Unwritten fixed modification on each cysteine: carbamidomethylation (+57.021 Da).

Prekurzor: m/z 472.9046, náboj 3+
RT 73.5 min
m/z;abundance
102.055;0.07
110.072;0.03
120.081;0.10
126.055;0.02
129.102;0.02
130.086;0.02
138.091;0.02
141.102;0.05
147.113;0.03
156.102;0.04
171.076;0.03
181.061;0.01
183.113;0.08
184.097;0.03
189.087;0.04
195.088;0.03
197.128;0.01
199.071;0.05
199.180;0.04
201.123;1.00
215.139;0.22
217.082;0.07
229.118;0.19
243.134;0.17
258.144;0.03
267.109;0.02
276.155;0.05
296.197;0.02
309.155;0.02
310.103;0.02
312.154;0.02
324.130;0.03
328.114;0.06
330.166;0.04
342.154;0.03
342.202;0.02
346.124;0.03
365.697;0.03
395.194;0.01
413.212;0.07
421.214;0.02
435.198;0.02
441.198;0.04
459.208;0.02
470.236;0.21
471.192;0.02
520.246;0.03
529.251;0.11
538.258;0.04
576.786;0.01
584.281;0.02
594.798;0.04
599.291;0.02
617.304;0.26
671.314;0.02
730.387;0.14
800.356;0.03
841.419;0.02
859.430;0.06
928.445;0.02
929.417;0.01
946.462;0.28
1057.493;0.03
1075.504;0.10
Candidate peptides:
1. DLIESELFGHEK | very high, 99%
Modifications: none
Molecular formula: C63H97N15O22
Explained intensity: 87%
Cleavages seen: 10 of 11
Order taken from the database: D1-L2
Fragment assignments: 102.055 -> Imm-E; 110.072 -> Imm-H; 120.081 -> Imm-F; 129.102 -> y1-H2O; 130.086 -> y1-NH3; 147.113 -> y1; 189.087 -> internal-ES-CO; 195.088 -> internal-GH; 199.071 -> internal-ES-H2O; 201.123 -> a2; 215.139 -> internal-IE-CO; 217.082 -> internal-ES; 229.118 -> b2; 243.134 -> internal-IE; 258.144 -> y2-H2O; 267.109 -> internal-HE; 276.155 -> y2; 309.155 -> y5++; 312.154 -> internal-IES-H2O; 324.130 -> internal-GHE; 328.114 -> internal-ESE-H2O; 330.166 -> internal-IES; 342.154 -> internal-FGH; 342.202 -> b3; 346.124 -> internal-ESE; 365.697 -> y6++; 413.212 -> y3; 421.214 -> y7-H2O++; 459.208 -> internal-IESE; 470.236 -> y4; 529.251 -> y9-H2O++; 538.258 -> y9++; 594.798 -> y10++; 599.291 -> y5-H2O; 617.304 -> y5; 730.387 -> y6; 841.419 -> y7-H2O; 859.430 -> y7; 928.445 -> y8-H2O; 946.462 -> y8; 1057.493 -> y9-H2O; 1075.504 -> y9

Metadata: The sample was taken from Methylocystis hydrogenophila. Recorded for this sample: strain: SC2; material: cells. The digesting enzyme was trypsin. Spectra were acquired on Q Exactive.